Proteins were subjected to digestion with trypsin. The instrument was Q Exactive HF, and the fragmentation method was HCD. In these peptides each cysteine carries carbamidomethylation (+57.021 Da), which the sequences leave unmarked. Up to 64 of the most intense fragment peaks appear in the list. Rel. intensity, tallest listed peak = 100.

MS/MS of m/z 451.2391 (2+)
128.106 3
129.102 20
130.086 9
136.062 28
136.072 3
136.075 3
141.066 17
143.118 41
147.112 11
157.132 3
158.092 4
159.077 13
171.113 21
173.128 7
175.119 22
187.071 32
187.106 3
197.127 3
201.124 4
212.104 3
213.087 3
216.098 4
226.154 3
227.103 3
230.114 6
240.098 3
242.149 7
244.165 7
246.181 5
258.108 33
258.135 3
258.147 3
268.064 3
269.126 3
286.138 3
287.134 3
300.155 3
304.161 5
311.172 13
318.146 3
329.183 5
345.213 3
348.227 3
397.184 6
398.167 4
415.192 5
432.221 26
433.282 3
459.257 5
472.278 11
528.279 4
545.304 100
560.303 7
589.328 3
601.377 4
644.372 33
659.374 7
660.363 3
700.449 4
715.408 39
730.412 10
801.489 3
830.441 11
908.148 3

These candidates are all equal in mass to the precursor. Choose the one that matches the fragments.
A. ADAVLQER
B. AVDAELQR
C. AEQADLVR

A, ADAVLQER. b and y ions with a match: 9 for A, 5 for B and 2 for C.

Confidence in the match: 0.99
Annotation: 143.118 (internal AV-CO), 158.092 (y1-NH3), 159.077 (a2), 171.113 (internal AV), 175.119 (y1), 187.071 (b2), 230.114 (a3), 240.098 (b3-H2O), 242.149 (internal LQ), 258.108 (b3), 286.138 (internal DAV), 287.134 (y2-NH3), 304.161 (y2), 415.192 (y3-NH3), 432.221 (y3), 528.279 (y4-NH3), 545.304 (y4), 644.372 (y5), 715.408 (y6), 830.441 (y7)